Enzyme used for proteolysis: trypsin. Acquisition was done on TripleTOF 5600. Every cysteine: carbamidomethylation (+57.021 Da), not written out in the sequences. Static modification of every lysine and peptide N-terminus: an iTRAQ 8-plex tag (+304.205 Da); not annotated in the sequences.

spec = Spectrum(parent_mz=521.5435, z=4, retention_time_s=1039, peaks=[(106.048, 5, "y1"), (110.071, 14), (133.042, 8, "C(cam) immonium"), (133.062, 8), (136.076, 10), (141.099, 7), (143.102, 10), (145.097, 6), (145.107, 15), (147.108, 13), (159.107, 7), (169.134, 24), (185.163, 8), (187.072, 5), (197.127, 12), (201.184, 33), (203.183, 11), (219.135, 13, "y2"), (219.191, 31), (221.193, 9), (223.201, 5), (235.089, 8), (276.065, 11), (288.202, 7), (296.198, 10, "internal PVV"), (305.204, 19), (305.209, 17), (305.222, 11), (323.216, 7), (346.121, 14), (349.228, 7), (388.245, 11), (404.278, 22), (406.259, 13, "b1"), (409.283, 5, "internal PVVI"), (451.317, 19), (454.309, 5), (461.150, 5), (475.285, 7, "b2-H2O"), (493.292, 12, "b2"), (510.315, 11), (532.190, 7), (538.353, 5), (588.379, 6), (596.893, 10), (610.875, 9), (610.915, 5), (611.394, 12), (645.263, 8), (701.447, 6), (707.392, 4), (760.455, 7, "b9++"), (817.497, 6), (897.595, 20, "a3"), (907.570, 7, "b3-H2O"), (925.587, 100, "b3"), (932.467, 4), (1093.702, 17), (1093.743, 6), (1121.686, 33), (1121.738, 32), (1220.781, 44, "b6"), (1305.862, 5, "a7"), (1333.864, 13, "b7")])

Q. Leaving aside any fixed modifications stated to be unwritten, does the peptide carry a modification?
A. None.

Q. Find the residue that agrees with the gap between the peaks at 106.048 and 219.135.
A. The spacing comes out at 113.087. That corresponds to leucine or isoleucine (L/I), residue mass 113.084.

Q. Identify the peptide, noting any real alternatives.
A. TSKPVVIADCGQLS (99%)

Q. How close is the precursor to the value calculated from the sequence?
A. The mass error is -7.5 ppm, as the calculated m/z is 521.5474.

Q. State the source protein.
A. Peptidyl-prolyl cis-trans isomerase (CYC, G9HPX8), residues 159 to 172; number of other genes with the same peptide: 1.

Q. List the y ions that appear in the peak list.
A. y1 and y2.